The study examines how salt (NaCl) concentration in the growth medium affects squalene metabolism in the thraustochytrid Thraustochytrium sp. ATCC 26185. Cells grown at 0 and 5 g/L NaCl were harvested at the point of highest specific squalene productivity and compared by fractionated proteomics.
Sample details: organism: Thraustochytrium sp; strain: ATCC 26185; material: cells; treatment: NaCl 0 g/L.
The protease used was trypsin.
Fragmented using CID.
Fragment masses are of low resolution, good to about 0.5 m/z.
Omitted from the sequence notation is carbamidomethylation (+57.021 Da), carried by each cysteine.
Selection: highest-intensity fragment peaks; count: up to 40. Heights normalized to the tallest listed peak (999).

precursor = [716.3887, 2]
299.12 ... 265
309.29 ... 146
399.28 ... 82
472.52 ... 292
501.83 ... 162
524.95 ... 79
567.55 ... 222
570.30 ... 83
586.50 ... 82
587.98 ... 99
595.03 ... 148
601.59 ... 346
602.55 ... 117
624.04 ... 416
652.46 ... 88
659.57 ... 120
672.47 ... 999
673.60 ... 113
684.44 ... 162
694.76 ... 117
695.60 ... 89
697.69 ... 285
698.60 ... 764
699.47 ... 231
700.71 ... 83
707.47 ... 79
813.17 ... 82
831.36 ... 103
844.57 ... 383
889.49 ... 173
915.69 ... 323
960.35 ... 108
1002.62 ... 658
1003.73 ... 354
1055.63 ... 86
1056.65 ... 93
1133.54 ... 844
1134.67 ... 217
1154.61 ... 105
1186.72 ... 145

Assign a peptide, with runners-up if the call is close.
- NAIMSAKDEIIAR, 99%

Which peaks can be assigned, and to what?
1133.54 y10; 1002.62 y9; 624.04 y11^2; 844.57 y7; 1003.73 y9 iso1; 601.59 y5; 915.69 y8; 472.52 y4; 299.12 b3; 567.55 y10^2; 1134.67 y10 iso1; 501.83 y9^2; 1186.72 b11; 659.57 y12^2; 602.55 y5 iso1; 960.35 b9; 831.36 b8; 1056.65 b10-17; 1055.63 b10-18; 570.30 b6-18; 707.47 prec-18^2

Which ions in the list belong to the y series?
y4, y5, y7, y8, y9, y10, y11 and y12.

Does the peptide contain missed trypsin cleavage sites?
Yes, 1: after K7.

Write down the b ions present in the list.
b3, b8, b9 and b11.